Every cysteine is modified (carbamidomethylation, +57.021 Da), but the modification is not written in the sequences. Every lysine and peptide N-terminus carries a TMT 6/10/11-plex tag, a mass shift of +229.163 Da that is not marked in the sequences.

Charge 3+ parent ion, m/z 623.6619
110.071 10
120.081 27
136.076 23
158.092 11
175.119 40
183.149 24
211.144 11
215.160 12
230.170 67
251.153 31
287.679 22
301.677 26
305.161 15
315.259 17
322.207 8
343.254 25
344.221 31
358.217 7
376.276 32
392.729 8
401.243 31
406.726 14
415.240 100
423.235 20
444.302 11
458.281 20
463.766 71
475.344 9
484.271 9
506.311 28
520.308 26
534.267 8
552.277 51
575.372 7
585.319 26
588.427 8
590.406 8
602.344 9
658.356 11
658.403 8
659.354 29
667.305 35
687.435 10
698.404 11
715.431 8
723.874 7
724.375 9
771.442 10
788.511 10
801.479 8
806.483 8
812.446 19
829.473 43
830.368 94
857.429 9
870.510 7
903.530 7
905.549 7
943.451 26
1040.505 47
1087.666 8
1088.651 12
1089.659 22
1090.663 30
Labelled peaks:
mz,ion
175.12,y1
423.24,y3
552.28,y4
667.31,y5
830.37,y6
943.45,y7
1040.51,y8
251.15,b2++
602.34,b3
301.68,b3++
715.43,b4
358.22,b4++
829.47,b5
415.24,b5++
463.77,b6++
520.31,b7++
659.35,b9++
723.87,b10++
158.09,y1-NH3
305.16,y2-NH3
534.27,y4-H2O
484.27,b2-NH3
585.32,b3-NH3
698.40,b4-NH3
812.45,b5-NH3
406.73,b5-NH3++
687.44,a4
801.48,a5
183.15,int. PL-CO
211.14,int. PL
120.08,Imm-F
136.08,Imm-Y
230.17,intact tag
724.38,b10++ isotope
Assignment: RDTINPLYDETFR (0.99)
PTMs: only the fixed ones | Bond coverage: 10 of 12 | Protein match: Synaptotagmin-like protein 4 (Sytl4, Q8VHQ7) | Location: 418-430 | Neutral mass: 1867.964 Da | Order taken from the database: R1-D2, T11-F12

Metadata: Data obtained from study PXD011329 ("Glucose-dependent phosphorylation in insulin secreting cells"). The analysed material came from Rattus norvegicus. Sample conditions: strain: INS-1E; material: cell lysate; medium: Krebs-Ringer bicarbonate HEPES buffer; multiplexed conditions: high glucose 16.7 mM and low glucose 2.5 mM at 5, 30 and 60 min. The proteins had been digested by trypsin. The mass spectrometer used for acquisition was LTQ Orbitrap Elite.